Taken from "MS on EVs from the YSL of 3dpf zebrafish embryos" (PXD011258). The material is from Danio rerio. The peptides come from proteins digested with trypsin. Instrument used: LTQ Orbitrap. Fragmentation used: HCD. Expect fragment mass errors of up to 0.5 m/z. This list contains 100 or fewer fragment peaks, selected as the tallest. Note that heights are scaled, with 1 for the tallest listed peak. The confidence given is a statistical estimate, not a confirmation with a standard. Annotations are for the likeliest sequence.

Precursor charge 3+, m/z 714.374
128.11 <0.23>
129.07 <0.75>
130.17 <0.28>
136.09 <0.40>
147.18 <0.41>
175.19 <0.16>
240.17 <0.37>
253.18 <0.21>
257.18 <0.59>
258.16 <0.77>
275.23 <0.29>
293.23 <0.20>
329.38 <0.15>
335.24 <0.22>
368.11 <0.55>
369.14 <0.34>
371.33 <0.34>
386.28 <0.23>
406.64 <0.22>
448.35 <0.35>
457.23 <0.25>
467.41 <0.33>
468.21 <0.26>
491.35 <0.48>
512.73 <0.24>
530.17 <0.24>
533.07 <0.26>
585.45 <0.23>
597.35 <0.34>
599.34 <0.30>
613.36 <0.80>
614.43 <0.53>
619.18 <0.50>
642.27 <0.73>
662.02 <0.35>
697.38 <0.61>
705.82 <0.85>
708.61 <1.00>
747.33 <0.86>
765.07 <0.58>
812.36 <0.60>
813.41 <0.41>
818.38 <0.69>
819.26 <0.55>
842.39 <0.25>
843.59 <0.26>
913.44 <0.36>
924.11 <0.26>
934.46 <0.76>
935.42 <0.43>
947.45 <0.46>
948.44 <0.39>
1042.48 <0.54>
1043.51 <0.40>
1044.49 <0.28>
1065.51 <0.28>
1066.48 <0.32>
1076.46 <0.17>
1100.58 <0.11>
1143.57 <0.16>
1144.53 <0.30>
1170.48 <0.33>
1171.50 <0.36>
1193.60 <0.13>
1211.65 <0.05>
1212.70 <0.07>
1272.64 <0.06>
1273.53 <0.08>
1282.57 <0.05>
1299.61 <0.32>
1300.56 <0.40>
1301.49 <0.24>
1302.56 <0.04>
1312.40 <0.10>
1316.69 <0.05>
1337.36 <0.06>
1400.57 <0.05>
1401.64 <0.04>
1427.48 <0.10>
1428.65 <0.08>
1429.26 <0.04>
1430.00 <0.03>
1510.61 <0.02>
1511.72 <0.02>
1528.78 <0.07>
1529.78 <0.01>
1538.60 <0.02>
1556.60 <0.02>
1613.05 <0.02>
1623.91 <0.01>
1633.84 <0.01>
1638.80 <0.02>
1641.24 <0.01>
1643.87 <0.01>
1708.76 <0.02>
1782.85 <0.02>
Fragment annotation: nothing assigned
Top hit: no confident match
Observed mass: 2140.100 Da